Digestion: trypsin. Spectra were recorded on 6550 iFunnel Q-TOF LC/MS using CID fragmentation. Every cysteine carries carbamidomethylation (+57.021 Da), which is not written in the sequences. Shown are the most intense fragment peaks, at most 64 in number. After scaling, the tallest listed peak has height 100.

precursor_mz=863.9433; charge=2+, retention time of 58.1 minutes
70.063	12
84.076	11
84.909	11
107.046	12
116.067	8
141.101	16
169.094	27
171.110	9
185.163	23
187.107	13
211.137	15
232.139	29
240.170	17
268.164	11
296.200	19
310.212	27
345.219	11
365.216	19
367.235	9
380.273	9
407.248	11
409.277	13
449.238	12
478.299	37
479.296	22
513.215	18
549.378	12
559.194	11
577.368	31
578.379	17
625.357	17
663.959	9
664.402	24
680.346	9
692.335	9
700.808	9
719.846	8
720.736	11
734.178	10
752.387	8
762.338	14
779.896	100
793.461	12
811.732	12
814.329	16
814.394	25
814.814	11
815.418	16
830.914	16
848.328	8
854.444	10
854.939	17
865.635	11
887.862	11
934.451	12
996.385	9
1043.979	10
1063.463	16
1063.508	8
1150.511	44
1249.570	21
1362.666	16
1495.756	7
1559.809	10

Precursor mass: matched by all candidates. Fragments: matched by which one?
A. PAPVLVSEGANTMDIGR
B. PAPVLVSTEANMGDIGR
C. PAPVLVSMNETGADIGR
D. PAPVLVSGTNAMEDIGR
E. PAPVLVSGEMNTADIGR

Answer: A, PAPVLVSEGANTMDIGR. For the b and y ions, the match counts are 16 for A, 14 for B, 14 for C, 14 for D and 14 for E.

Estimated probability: 0.99
Identified fragments: 232.139 (y2) | 345.219 (y3) | 692.335 (y6) | 934.451 (y9) | 1063.463 (y10) | 1150.511 (y11) | 1249.570 (y12) | 1362.666 (y13) | 779.896 (y15^2) | 815.418 (y16^2) | 169.094 (b2) | 365.216 (b4) | 478.299 (b5) | 577.368 (b6) | 664.402 (b7) | 1495.756 (b15) | 141.101 (a2) | 854.939 (precursor-H2O^2) | 171.110 (int(IG)) | 187.107 (int(VS)) | 268.164 (int(APV)) | 310.212 (int(PVL)) | 409.277 (int(PVLV)) | 625.357 (int(PVLVSE)) | 70.063 (imm(P))